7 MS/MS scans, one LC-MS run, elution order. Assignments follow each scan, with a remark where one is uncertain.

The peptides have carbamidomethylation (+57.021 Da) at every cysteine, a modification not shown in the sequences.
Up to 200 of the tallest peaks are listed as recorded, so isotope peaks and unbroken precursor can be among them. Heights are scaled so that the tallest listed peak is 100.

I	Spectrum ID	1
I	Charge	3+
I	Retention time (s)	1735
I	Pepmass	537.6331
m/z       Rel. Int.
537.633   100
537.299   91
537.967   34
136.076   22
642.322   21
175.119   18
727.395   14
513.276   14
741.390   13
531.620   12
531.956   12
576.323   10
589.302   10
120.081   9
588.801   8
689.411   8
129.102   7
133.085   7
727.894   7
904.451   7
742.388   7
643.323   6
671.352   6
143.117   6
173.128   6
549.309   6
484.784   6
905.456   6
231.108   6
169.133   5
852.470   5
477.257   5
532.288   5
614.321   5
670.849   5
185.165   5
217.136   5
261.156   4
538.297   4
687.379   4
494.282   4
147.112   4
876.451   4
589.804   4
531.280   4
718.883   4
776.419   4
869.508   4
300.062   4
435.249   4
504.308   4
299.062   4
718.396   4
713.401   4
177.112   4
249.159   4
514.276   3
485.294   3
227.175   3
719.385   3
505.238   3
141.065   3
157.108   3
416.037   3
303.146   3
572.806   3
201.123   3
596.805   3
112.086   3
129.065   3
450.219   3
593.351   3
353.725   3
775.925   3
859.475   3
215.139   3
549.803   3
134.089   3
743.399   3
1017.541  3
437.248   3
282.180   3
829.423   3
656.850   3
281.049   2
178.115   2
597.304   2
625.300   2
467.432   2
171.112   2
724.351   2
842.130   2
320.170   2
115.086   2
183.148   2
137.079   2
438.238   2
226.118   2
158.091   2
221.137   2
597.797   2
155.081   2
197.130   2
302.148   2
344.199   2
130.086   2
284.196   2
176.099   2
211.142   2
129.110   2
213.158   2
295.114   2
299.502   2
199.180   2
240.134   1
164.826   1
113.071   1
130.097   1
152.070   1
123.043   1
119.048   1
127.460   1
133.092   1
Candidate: RLGADEVYIVYRR at M+1
Match confidence: confident
Annotation:
112.09,immonium R-NH3
129.07,int(GA)
136.08,immonium Y
137.08,immonium Y isotope
143.12,int(LG-CO)
157.11,y1-H2O
158.09,y1-NH3
171.11,int(LG)
175.12,y1
185.17,int(IV-CO)
213.16,int(IV)
320.17,int(YR)
353.73,y5++
435.25,y6++
477.26,y3-NH3
484.78,y7++
494.28,y3
513.28,b5
514.28,b5 isotope
531.62,parent-NH3+++
531.96,parent-NH3+++ isotope
532.29,parent-NH3+++ 2nd isotope
537.30,parent+++
537.63,parent+++ isotope
537.97,parent+++ 2nd isotope
538.30,parent+++ 3rd isotope
549.31,y8++
549.80,b10-H2O++
576.32,y4-NH3
593.35,y4
625.30,b6-NH3
642.32,b6
643.32,b6 isotope
670.85,y11++
671.35,y11++ isotope
689.41,y5-NH3
718.40,b12++
718.88,y12-NH3++
719.39,y12-NH3++ isotope
724.35,b7-NH3
727.40,y12++
727.89,y12++ isotope
741.39,b7
742.39,b7 isotope
852.47,y6-NH3
869.51,y6
904.45,b8
905.46,b8 isotope
1017.54,b9

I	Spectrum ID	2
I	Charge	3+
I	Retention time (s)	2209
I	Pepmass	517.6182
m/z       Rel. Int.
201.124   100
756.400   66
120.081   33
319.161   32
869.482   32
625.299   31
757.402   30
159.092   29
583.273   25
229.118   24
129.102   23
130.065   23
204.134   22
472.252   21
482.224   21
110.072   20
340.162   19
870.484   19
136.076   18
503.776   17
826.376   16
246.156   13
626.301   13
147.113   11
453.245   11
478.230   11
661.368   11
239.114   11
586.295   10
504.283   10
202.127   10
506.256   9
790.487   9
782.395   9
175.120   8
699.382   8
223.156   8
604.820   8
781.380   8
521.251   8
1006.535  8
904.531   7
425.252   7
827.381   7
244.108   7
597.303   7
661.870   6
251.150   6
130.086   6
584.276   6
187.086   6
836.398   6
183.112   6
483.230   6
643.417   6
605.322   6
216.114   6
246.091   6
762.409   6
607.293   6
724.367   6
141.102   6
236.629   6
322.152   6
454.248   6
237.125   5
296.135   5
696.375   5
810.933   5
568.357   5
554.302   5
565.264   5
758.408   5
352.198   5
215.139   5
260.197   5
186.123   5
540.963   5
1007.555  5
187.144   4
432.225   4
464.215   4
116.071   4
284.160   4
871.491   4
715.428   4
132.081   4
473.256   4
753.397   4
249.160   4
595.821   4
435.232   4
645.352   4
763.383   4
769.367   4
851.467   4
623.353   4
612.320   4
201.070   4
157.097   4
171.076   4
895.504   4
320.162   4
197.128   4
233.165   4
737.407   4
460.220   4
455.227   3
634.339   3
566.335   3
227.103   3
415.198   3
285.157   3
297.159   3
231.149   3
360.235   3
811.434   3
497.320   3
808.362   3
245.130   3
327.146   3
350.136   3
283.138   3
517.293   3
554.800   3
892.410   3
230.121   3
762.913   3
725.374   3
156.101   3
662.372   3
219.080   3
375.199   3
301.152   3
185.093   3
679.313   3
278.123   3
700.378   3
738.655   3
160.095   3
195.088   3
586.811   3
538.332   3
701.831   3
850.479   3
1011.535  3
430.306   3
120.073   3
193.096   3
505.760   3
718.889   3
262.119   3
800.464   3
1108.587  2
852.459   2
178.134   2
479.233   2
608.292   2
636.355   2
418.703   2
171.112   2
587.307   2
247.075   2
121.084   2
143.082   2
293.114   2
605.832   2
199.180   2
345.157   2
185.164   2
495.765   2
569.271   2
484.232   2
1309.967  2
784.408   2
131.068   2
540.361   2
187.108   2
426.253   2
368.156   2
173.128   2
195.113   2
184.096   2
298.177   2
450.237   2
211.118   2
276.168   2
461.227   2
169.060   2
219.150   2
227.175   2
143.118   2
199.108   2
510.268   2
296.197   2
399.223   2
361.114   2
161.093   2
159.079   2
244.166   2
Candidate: DLITTHIGLNPEAR at M+1
Match confidence: confident
Annotation:
110.07,immonium H
175.12,y1
201.12,a2
202.13,a2 isotope
229.12,b2
230.12,b2 isotope
236.63,y4++
246.16,y2
285.16,int(GLN)
322.15,int(TTH-H2O)
340.16,int(TTH)
352.20,int(THI)
375.20,y3
453.25,int(ITTH)
454.25,int(ITTH) isotope
455.23,y4-NH3
472.25,y4
473.26,y4 isotope
503.78,y9++
554.30,y10++
554.80,y10++ isotope
569.27,y5-NH3
586.30,y5
595.82,y11-H2O++
604.82,y11++
605.32,y11++ isotope
661.37,y12++
661.87,y12++ isotope
662.37,y12++ 2nd isotope
699.38,y6
756.40,y7
757.40,y7 isotope
758.41,y7 2nd isotope
851.47,b8
852.46,y8-NH3
869.48,y8
870.48,y8 isotope
871.49,y8 2nd isotope
1006.54,y9

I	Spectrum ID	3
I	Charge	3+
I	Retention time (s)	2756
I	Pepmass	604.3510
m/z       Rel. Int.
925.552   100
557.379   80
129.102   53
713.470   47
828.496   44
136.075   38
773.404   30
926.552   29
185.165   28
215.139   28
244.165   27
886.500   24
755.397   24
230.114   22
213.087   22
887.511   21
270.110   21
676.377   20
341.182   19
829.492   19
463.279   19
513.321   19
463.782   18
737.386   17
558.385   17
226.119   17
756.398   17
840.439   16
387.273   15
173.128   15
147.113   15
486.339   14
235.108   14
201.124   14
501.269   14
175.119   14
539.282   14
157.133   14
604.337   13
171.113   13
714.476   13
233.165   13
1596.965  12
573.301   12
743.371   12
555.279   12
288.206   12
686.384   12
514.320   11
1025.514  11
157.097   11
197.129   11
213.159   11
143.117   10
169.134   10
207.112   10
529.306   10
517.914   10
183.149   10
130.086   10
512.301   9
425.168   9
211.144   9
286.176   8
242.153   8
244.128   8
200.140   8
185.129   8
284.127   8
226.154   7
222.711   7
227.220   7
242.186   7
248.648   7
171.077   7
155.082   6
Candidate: EN[+0.9840]SKITVIPDGVAVIVR
Match confidence: probable
Annotation:
175.12,y1
270.11,int(PDG)
387.27,y3
463.28,y9++
463.78,y9++ isotope
486.34,y4
539.28,int(PDGVAV)
555.28,b5-H2O
557.38,y5
558.39,y5 isotope
713.47,y7
714.48,y7 isotope
755.40,b7-H2O
756.40,b7-H2O isotope
773.40,b7
828.50,y8
829.49,y8 isotope
886.50,b8
887.51,b8 isotope
925.55,y9
926.55,y9 isotope

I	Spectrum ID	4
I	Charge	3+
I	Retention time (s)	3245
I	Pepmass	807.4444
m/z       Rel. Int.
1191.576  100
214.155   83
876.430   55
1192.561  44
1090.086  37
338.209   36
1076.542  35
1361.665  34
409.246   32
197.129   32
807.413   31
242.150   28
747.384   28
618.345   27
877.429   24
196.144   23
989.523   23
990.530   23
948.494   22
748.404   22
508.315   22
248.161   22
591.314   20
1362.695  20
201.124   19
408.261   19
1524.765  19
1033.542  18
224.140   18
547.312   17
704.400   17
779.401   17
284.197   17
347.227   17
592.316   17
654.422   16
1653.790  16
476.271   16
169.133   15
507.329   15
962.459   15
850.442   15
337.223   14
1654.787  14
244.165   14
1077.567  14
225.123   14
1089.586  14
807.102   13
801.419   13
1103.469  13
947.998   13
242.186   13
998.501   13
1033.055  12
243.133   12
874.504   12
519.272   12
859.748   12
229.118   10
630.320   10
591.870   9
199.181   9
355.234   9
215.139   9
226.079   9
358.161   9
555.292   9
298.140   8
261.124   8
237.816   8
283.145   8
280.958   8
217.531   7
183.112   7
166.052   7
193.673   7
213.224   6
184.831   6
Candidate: QILAVLKEYGIN[+0.9840]SIEEAAEVTK at M+1
Match confidence: probable
Annotation:
183.11,int(SI-H2O)
201.12,int(SI)
214.16,a2
215.14,int(IE-CO)
224.14,b2-H2O
225.12,b2-NH3
229.12,int(IN[+0.9840])
242.15,b2
242.19,int(LK)
243.13,int(IE)
248.16,y2
284.20,int(LAV)
337.22,b3-H2O
338.21,b3-NH3
347.23,y3
355.23,b3
408.26,b4-H2O
409.25,b4-NH3
476.27,y4
507.33,b5-H2O
508.32,b5-NH3
547.31,y5
618.35,y6
747.38,y7
801.42,parent-NH3+++
807.10,parent+++
876.43,y8
877.43,y8 isotope
948.00,y17++
948.49,y17++ isotope
989.52,y9
990.53,y9 isotope
1033.06,y19++
1076.54,y10
1077.57,b20-H2O++
1089.59,y20++
1090.09,y20++ isotope
1191.58,y11
1361.67,y13
1524.77,y14
1653.79,y15
1654.79,y15 isotope

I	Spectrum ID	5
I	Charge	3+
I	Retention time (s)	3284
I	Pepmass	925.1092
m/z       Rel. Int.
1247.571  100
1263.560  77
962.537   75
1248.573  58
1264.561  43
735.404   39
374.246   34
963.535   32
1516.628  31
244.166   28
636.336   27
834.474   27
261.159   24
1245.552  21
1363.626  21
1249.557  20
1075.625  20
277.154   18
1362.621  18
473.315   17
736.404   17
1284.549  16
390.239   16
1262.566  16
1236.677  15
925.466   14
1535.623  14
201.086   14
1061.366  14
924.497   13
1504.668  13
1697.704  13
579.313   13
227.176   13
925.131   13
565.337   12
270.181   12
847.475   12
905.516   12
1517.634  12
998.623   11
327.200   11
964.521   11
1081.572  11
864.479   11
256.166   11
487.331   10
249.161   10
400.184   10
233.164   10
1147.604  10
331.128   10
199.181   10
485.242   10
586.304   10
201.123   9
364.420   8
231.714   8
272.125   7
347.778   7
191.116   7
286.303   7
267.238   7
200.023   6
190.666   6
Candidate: VAVWGESHMGDDYSYIGAVVGATYPK at M+1
Match confidence: probable
Annotation:
244.17,y2
256.17,int(VVG)
270.18,b3
579.31,y5
636.34,y6
735.40,y7
736.40,y7 isotope
834.47,y8
905.52,y9
962.54,y10
963.54,y10 isotope
1075.63,y11
1284.55,b12
1516.63,b14-H2O
1517.63,b14-H2O isotope
1697.70,b15

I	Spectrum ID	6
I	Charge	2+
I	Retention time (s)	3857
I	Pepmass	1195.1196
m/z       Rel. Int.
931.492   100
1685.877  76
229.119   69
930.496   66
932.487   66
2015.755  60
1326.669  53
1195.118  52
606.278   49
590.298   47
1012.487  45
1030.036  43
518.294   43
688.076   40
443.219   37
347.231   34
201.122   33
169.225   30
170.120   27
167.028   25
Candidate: DLVDYVNNIQNAVNGQIGNSLK at M+1
Match confidence: possible
Other candidates: DLVDYVNNIQNAVN[+0.9840]GQIGNSLK - unlikely; DLVDYVNNIQN[+0.9840]AVNGQIGNSLK - unlikely
Annotation for the first candidate:
201.12,a2
229.12,b2
347.23,y3
443.22,b4
518.29,y5
606.28,b5
930.50,y9
931.49,y9 isotope
932.49,y9 2nd isotope

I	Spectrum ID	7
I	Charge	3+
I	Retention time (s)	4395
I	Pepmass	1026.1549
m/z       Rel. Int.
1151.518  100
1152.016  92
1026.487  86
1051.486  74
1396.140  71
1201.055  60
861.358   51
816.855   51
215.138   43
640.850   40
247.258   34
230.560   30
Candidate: TLAFNQVAEGAVKDFIRDFENCCGEGK at M+1
Match confidence: possible
Annotation:
215.14,b2
1051.49,y18++
1151.52,y20++
1152.02,y20++ isotope
1201.06,y21++

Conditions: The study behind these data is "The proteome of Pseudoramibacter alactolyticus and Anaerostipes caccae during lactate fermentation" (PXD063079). Species listed for the study: Anaerostipes caccae and Pseudoramibacter alactolyticus. The sample: material: cells; time: mid-exponential phase. Cleaved with trypsin. The fragmentation method was HCD, and the measurements were made on Q Exactive.